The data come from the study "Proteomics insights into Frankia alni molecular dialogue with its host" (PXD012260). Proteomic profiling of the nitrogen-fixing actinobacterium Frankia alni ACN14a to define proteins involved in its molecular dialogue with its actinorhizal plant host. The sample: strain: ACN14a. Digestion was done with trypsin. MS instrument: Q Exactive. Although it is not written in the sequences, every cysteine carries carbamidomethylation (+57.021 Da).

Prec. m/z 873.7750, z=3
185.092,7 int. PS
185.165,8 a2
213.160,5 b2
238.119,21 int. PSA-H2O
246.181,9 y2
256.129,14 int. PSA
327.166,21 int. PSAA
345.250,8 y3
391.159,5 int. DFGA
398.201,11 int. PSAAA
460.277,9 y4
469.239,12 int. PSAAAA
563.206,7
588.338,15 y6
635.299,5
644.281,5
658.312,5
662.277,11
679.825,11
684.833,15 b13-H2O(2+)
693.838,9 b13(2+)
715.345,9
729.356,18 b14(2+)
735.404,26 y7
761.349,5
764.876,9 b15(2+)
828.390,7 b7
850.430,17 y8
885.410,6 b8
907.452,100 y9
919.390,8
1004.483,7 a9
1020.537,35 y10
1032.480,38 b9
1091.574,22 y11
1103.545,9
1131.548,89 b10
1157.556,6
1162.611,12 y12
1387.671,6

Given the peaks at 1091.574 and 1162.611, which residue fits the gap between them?
The spacing comes out at 71.037. That corresponds to alanine (A), residue mass 71.037.

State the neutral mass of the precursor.
Computed: 2618.303 Da. Method: (m/z − 1.00728) × 3.

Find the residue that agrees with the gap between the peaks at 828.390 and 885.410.
The peaks are 57.020 apart, matching glycine (G) with residue mass 57.021.

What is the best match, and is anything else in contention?
VLDFSEHGFVPSAAAALGDFGADVVK
Match confidence: secure, 99%

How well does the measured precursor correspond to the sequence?
The computed m/z is 873.7745; the error is therefore +0.6 ppm.

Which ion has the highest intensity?
At m/z 907.452 the ion is y9, which denotes the last 9 residues (GDFGADVVK), charge 1+.

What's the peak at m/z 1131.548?
The peak at m/z 1131.548 is b10: the first 10 residues (VLDFSEHGFV), charge 1+.

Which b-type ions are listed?
b2, b7, b8, b9, b10, b13, b14 and b15.